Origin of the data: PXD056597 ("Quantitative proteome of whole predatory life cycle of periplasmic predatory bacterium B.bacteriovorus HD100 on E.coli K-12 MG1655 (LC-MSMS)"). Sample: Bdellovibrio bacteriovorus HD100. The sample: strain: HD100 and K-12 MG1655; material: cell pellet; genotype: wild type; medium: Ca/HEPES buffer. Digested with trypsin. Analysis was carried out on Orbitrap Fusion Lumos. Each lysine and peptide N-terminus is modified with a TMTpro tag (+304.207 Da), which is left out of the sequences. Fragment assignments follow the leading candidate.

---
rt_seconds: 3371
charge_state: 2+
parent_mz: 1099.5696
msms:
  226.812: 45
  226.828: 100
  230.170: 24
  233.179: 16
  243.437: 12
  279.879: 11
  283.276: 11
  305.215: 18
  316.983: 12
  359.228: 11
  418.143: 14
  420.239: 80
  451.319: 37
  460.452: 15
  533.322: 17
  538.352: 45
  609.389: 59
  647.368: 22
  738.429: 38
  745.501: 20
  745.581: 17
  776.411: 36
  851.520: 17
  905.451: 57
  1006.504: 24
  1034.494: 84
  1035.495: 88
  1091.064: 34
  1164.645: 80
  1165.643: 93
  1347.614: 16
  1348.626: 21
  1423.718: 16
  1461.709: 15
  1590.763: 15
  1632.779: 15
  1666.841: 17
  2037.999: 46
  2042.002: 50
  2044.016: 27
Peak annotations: y1 +K (451.319), y2 +S (538.352), y3 +A (609.389), y4 +E (738.429), y5 +I (851.520), y8 +PSE (1164.645), b1 +D (420.239), b2 +L (533.322), b3 +N (647.368), b4 +E (776.411), b5 +E (905.451), b6 +E (1034.494), b9 +PSE (1347.614), a6 (1006.504), p-NH3^2 (1091.064), tag ion (305.215), b6 isotope (1035.495), y8 isotope (1165.643), b9 isotope (1348.626)
Possible sequences:
1. DLNEEEPSEIEASK (99%)
Calculated mass: 2197.1247 Da
Mass error: -0.0 ppm
Bond coverage: 11 of 13
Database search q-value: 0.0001
Source protein: Succinate--CoA ligase [ADP-forming] subunit beta (sucC, Q6MGW1)
Stretches of unproven order: P7-E9